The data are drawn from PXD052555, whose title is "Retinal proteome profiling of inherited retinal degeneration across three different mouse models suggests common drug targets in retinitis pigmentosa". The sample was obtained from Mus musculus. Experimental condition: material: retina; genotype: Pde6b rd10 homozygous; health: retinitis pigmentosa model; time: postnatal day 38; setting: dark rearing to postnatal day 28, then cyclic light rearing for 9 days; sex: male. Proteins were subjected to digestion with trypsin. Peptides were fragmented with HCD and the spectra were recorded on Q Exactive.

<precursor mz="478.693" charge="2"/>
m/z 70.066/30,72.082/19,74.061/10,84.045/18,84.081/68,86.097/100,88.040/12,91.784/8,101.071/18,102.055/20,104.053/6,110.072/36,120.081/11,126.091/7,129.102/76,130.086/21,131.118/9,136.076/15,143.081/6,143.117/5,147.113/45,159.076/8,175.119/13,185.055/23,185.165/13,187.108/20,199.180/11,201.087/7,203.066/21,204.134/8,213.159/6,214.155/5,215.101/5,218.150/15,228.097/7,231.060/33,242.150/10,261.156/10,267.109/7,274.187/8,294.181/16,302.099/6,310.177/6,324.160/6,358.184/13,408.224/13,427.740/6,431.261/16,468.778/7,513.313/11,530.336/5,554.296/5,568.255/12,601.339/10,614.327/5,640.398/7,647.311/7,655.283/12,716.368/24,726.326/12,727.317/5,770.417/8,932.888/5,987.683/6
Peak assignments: 129.102 (y1-H2O) | 84.081 (imm K-NH3) | 147.113 (y1) | 231.060 (b2) | 130.086 (y1-NH3) | 203.066 (a2) | 187.108 (y2-NH3) | 408.224 (y4) | 568.255 (y5) | 726.326 (y7) | 88.040 (a1) | 655.283 (y6) | 120.081 (imm F) | 261.156 (y3) | 204.134 (y2) | 302.099 (b3)
Top candidate: DDASC(cam)FGGK
Chance of being right: 99%
Chemical formula: C38H57N11O16S; Intensity explained: 38%; Bonds covered: 7 of 8; Organism: Mus musculus; Precursor neutral mass: 955.371 Da; Order not fixed by the main ion series: none